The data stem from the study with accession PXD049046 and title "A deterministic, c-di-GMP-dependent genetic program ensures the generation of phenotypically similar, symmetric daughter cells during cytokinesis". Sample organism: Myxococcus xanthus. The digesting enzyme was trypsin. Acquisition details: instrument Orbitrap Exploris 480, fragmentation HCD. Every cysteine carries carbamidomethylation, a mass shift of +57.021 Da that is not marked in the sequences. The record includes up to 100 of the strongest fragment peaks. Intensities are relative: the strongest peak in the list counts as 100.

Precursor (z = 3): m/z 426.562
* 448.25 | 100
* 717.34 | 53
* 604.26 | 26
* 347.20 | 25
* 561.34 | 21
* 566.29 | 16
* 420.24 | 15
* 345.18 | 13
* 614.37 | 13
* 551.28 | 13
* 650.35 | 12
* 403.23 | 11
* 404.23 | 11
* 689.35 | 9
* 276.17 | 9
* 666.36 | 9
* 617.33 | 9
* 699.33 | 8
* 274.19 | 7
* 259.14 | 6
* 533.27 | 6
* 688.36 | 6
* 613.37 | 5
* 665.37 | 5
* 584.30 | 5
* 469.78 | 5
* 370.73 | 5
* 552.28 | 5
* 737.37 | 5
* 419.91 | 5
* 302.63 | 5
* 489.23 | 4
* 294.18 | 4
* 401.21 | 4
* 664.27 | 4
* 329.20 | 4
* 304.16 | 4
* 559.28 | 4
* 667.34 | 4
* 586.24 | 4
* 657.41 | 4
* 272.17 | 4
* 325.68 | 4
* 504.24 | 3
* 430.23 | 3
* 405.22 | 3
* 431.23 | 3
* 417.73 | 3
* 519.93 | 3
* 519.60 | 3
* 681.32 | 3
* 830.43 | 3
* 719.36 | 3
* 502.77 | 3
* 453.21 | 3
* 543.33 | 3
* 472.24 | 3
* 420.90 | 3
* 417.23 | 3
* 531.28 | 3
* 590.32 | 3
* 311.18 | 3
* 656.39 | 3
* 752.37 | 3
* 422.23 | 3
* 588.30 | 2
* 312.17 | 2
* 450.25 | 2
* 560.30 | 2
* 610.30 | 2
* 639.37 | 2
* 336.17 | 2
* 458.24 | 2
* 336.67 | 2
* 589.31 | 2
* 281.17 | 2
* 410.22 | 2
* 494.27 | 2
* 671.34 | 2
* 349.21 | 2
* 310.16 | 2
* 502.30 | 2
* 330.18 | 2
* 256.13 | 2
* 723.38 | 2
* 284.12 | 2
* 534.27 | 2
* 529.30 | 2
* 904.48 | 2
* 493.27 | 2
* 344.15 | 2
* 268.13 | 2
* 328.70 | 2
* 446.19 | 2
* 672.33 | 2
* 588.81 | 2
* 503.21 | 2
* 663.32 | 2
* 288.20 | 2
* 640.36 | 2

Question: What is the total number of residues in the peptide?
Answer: 12 residues.

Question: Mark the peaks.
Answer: y2 +TR (276.17), y3 +A (347.20), y4 +T (448.25), y5 +I (561.34), y5++ (281.17), y8 +DDI (904.48), y10++ +SK (560.30), y11++ +G (588.81), b5 (489.23), b6 +D (604.26), b6++ (302.63), b7 +I (717.34), b8 +I (830.43), b11++ +TAT (552.28), y2-NH3 (259.14), y3-H2O (329.20), y3-NH3 (330.18), y4-NH3 (431.23), y5-H2O (543.33), y5-H2O++ (272.17), b6-H2O (586.24), b7-H2O (699.33), a7 (689.35), int. DDI (344.15), int. SKDD (446.19), int. KDDI (472.24), y11++ M+1 (589.31)

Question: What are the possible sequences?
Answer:
  TGSKDDIITATR (high, 99%)

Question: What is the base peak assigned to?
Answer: m/z 448.25 is labelled y4, which refers to the last 4 residues (TATR), charge 1+.